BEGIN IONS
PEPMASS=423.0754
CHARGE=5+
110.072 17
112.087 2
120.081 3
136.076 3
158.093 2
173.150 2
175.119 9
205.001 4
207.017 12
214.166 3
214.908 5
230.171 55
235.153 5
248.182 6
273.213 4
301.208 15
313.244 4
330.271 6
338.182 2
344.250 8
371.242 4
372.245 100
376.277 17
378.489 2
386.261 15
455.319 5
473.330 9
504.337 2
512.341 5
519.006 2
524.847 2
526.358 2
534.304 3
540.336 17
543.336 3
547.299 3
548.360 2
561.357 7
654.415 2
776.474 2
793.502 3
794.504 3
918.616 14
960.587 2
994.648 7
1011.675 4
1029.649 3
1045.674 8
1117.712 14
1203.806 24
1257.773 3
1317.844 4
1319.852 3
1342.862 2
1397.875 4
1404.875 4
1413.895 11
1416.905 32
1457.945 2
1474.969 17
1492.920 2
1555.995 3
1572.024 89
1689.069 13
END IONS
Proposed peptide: (+229.16)-AAPAPK(+229.16)AQK(+229.16)GQK(+229.16) [almost certain, 99%]
Modifications: a TMT 6/10/11-plex tag on the N-terminus, a TMT 6/10/11-plex tag on K6, a TMT 6/10/11-plex tag on K9 and a TMT 6/10/11-plex tag on K12; Calculated monoisotopic mass: 2110.3398 Da; Precursor error: +0.4 ppm; Bond coverage: 10 of 11; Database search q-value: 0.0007; Taxon: Homo sapiens; Order taken from the database: A7-Q8
Assigned peaks: whole tag at 230.17; a(1) at 273.21; b(1) at 301.21; a(2) at 344.25; b(2) at 372.25; y(1) at 376.28; int PK(+229.16) at 455.32; y(2) at 504.34; a(4) at 512.34; int APK(+229.16) at 526.36; b(4) at 540.34; y(9)+++ at 548.36; y(3) at 561.36; int PK(+229.16)AQ at 654.42; y(4) at 918.62; b(6) at 994.65; int PK(+229.16)AQK(+229.16) at 1011.68; y(5)-NH3 at 1029.65; y(6) at 1117.71; y(7)-NH3 at 1457.95; y(7) at 1474.97; y(8) at 1572.02

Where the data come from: Biological source: Homo sapiens. The sample: strain: iPSC line with NKX2-1 GFP and SFTPC tdTomato reporters; material: iPSC-derived alveolar epithelial type 2 cells; genotype: doxycycline-inducible KRAS G12D in AAVS1; extract: whole proteome; tmt mix: doxycycline vs vehicle. Protease for the digest: trypsin. Instrument | Q Exactive HF-X. The software merged each recognised isotope cluster into one peak at charge 1.